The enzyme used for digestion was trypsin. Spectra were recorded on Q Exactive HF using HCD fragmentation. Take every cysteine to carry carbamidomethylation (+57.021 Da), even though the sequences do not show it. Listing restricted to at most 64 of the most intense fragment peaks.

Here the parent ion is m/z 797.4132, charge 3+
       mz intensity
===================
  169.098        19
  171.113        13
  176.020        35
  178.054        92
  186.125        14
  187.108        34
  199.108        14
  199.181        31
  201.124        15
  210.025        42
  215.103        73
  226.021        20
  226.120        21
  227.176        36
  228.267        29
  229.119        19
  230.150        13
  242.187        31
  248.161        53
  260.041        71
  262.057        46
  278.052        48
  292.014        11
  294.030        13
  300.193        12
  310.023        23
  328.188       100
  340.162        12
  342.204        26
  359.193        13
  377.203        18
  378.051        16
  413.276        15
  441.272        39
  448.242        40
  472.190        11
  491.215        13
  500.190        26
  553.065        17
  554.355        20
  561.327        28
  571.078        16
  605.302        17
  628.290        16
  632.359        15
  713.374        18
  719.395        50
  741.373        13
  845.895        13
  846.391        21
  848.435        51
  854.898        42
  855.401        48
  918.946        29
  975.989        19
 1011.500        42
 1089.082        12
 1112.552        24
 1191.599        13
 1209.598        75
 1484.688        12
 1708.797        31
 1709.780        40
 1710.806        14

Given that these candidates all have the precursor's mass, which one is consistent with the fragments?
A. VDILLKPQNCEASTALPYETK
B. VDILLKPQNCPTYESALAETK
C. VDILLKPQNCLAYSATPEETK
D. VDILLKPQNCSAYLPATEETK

B fits best.

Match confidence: 99%
Annotated peaks: 171.113 is internal-PT-CO; 187.108 is a(2); 199.108 is internal-PT; 199.181 is internal-IL-CO; 201.124 is internal-DI-CO; 215.103 is b(2); 226.120 is internal-PQ; 227.176 is internal-IL; 229.119 is internal-DI; 230.150 is y(2)-H2O; 242.187 is internal-LK; 248.161 is y(2); 300.193 is a(3); 328.188 is b(3); 340.162 is internal-PQN; 342.204 is internal-DIL; 359.193 is y(3)-H2O; 377.203 is y(3); 413.276 is a(4); 441.272 is b(4); 448.242 is y(4); 491.215 is internal-PTYE; 500.190 is internal-PQNC; 554.355 is b(5); 561.327 is y(5); 605.302 is y(11)++; 632.359 is y(6); 719.395 is y(7); 845.895 is y(15)-H2O++; 846.391 is y(15)-NH3++; 848.435 is y(8); 854.898 is y(15)++; 855.401 is y(15)++ isotope; 918.946 is y(16)++; 1011.500 is y(9); 1112.552 is y(10); 1191.599 is y(11)-H2O; 1209.598 is y(11); 1708.797 is y(15)